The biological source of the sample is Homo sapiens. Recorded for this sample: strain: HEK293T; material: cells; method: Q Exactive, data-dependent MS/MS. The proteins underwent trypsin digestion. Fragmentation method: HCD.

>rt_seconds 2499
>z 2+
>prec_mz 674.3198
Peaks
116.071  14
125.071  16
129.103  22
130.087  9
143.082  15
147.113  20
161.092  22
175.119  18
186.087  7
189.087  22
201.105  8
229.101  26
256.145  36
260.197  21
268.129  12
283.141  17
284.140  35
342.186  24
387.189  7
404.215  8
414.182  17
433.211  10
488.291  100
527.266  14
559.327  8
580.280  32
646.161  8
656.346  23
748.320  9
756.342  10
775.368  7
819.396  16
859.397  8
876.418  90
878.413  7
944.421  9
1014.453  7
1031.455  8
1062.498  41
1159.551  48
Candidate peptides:
- STPWGGSRDQEK (99%)
Formula: C56H86N18O21
Matched intensity: 53%
Protein: Nucleoporin NUP42 (NUP42, O15504)
Species: Homo sapiens
Precursor neutral mass: 1346.625 Da
Fragment matches: {"129.10": "y1-H2O", "130.09": "y1-NH3", "147.11": "y1", "161.09": "a2", "189.09": "b2", "256.15": "int(PW-CO)", "268.13": "b3-H2O", "284.14": "int(PW)", "387.19": "y3-NH3", "404.22": "y3", "580.28": "y10++", "819.40": "y7", "859.40": "y8-NH3", "876.42": "y8", "944.42": "b9", "1062.50": "y9", "1159.55": "y10"}